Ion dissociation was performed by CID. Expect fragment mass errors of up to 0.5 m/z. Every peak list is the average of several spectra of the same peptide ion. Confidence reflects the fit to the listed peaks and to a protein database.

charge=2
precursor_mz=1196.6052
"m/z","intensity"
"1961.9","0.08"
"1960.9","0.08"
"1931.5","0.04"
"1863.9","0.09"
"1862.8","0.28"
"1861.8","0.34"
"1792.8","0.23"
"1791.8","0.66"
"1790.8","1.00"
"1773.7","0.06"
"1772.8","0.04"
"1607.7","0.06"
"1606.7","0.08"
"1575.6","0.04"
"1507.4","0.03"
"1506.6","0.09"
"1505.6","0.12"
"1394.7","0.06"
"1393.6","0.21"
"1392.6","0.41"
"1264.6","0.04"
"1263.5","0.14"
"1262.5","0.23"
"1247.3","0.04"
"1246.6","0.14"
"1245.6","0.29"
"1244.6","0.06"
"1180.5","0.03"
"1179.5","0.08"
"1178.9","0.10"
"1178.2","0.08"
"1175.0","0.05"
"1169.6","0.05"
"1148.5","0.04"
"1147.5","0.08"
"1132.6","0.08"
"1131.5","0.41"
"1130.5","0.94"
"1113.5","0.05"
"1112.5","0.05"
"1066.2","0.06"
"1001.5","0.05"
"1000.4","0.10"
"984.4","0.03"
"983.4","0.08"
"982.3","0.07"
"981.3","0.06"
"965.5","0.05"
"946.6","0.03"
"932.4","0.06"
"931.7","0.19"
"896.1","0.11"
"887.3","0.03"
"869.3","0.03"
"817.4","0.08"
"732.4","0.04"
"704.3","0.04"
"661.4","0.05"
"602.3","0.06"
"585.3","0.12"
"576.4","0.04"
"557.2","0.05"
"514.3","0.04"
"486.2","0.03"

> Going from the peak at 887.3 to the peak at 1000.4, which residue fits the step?
The step is 113.1; leucine or isoleucine (L/I) has residue mass 113.1 and matches it.

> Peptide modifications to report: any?
The answer is no.

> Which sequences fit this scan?
FNGIVAPSTIFDPSELQDLNSK (secure)

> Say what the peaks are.
y5 at 576.4; y6 at 704.3; y7 at 817.4; y10 at 1130.5; y11 at 1245.6; y12 at 1392.6; y13 at 1505.6; y14 at 1606.7; y16 at 1790.8; y16++ at 896.1; y17 at 1861.8; y17++ at 931.7; y18 at 1960.9; y20++ at 1066.2; b6 at 602.3; b9 at 887.3; b10 at 1000.4; b11 at 1147.5; b12 at 1262.5; b15 at 1575.6; y10-H2O at 1112.5; y16-H2O at 1772.8; y16-NH3 at 1773.7; b5-NH3 at 514.3; b6-NH3 at 585.3; b9-H2O at 869.3; b10-H2O at 982.3; b10-NH3 at 983.4; b12-H2O at 1244.6; b10-NH3 iso1 at 984.4; b10 iso1 at 1001.5; y10 iso1 at 1131.5; b11 iso1 at 1148.5; y11 iso1 at 1246.6; b12 iso1 at 1263.5; y12 iso1 at 1393.6; y13 iso1 at 1506.6; y14 iso1 at 1607.7; y16 iso1 at 1791.8; y17 iso1 at 1862.8; y18 iso1 at 1961.9

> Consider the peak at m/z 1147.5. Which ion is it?
Identity of m/z 1147.5: b11 - the first 11 residues (FNGIVAPSTIF), charge 1+.

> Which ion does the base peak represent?
The ion at m/z 1790.8 is y16, corresponding to the last 16 residues (PSTIFDPSELQDLNSK), charge 1+.